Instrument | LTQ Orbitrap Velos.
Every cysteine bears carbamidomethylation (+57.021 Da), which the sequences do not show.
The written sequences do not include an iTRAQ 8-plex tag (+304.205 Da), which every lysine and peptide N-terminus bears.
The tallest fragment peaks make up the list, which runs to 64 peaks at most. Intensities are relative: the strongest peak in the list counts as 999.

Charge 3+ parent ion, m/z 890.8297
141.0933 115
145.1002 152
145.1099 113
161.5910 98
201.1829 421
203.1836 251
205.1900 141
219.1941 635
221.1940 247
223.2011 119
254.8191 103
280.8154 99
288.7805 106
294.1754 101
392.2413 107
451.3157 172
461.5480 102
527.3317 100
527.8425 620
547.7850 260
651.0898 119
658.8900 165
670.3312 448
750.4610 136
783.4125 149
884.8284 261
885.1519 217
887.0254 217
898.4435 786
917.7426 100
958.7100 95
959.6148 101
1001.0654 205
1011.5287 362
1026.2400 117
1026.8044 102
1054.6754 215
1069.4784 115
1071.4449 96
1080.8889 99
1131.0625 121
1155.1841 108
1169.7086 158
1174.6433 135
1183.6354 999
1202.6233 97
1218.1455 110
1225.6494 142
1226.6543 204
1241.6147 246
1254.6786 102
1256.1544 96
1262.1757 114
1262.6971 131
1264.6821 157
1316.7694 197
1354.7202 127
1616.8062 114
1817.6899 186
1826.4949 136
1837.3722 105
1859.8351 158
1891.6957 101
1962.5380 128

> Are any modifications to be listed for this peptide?
Modifications to report: none.

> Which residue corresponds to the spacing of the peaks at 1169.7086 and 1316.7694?
Gap 147.0608: phenylalanine (F), residue mass 147.0684.

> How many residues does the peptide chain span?
Length: 15 residues.

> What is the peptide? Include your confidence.
- SYDLDITEIFDGNKK (near certain, 99%)

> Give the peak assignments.
b1	392.2413
y1	451.3157
y4^2	527.8425
y6^2	658.8900
b3	670.3312
b4	783.4125
precursor-H2O^3	884.8284
precursor-NH3^3	885.1519
y10^2	887.0254
b5	898.4435
y12^2	1001.0654
b6	1011.5287
y4	1054.6754
y5	1169.7086
b8	1241.6147
y6	1316.7694
b9	1354.7202
b11	1616.8062

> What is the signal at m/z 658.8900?
Peak m/z 658.8900 -> y6^2: the last 6 residues (FDGNKK), charge 2+.

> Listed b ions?
b1, b3, b4, b5, b6, b8, b9 and b11.

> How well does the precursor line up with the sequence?
Since the calculated m/z is 890.8300, the error works out to -0.3 ppm.

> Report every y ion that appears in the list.
y1, y4, y5, y6, y10 and y12.